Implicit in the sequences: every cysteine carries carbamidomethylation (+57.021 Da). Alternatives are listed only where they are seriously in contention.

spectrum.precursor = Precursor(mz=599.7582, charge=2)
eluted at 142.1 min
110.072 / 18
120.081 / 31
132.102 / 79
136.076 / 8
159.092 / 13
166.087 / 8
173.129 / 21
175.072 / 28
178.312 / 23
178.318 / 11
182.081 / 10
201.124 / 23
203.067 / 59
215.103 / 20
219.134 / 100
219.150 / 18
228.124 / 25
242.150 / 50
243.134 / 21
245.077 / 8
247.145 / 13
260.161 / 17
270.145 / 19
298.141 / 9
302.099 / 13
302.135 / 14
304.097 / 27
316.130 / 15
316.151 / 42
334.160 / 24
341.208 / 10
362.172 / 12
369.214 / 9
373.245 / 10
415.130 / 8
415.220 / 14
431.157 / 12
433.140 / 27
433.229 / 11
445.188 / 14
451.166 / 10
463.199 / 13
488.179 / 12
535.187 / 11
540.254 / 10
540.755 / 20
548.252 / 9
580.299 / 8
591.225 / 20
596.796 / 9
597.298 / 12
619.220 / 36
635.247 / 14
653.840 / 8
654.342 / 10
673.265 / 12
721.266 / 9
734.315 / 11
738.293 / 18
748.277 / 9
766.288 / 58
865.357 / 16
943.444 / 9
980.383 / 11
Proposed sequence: MGDEWFVDSL
P(correct): 99%
Next best: none close
Modifications: none | Elemental formula: C54H75N11O18S | Calculated monoisotopic mass: 1197.5012 Da | Matched intensity: 67% | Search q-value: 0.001 | From protein: Lysosomal protective protein (CTSA, P10619) | Taxon: Homo sapiens | Neutral mass: 1197.502 Da
Explained peaks: 120.08 (immonium F), 132.10 (y(1)), 159.09 (immonium W), 175.07 (int DS-28), 201.12 (y(2)-18), 203.07 (int DS), 215.10 (int VD), 219.13 (y(2)), 219.15 (int FV-28), 245.08 (int DE), 247.15 (int FV), 302.10 (int GDE), 302.14 (int VDS), 304.10 (b(3)), 316.13 (int EW), 316.15 (y(3)-18), 334.16 (y(3)), 362.17 (int FVD), 415.13 (b(4)-18), 415.22 (y(4)-18), 431.16 (int DEW), 433.14 (b(4)), 433.23 (y(4)), 445.19 (int EWF-18), 463.20 (int EWF), 488.18 (int GDEW), 548.25 (int WFVD), 580.30 (y(5)), 591.23 (a(5)), 619.22 (b(5)), 738.29 (a(6)), 748.28 (b(6)-18), 766.29 (b(6)), 865.36 (b(7)), 980.38 (b(8))

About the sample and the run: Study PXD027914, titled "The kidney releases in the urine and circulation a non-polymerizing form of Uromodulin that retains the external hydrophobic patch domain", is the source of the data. Material from Homo sapiens was analysed. Experimental condition: method: Orbitrap Fusion Lumos, chymotrypsin digest, EThcD. The protease here was chymotrypsin. The fragmentation method was HCD.